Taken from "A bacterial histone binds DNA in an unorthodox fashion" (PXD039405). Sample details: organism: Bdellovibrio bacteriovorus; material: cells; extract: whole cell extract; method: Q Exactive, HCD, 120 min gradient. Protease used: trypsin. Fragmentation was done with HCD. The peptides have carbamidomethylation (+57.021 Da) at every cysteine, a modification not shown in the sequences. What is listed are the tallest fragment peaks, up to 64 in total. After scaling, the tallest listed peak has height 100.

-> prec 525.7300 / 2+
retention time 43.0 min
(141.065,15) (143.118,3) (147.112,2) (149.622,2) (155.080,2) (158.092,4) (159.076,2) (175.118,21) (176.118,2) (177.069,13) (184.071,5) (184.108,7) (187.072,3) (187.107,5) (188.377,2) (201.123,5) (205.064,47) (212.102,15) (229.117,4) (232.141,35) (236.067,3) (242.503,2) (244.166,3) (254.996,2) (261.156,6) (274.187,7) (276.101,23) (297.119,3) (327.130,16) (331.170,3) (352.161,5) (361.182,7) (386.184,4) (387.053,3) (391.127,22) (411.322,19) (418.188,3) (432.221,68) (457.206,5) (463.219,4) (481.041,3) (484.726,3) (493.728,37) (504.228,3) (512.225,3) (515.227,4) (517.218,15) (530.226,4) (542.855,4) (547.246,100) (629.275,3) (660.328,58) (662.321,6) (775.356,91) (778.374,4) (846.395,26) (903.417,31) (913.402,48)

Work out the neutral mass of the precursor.
1049.445 Da, which is the difference m/z − 1.00728 multiplied by 2.

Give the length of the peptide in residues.
It has 10 residues.

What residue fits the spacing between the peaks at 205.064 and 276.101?
Observed difference: 71.037. Matching residue: alanine (A). Residue mass: 71.037.

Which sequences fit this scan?
M[Oxidation]GADIDAEGR
Posterior probability: 99%
Runners-up: none

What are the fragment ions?
547.246  y5
775.356  y7
432.221  y4
660.328  y6
205.064  b2
493.728  p-CH4SO²⁺
232.141  y2
903.417  y9
846.395  y8
276.101  b3
391.127  b4
175.118  y1
327.130  b4-CH4SO
141.065  b2-CH4SO
212.102  b3-CH4SO
517.218  p-NH3²⁺
177.069  a2
361.182  y3
201.123  int(DI-CO)
158.092  y1-NH3
229.117  int(DI)
530.226  y5-NH3
187.072  int(AD)
159.076  int(AD-CO)

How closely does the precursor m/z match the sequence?
Computed m/z 525.7297, giving +0.6 ppm error.

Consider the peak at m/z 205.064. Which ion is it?
The ion observed at m/z 205.064 is b2. It represents the first 2 residues (MG), charge 1+.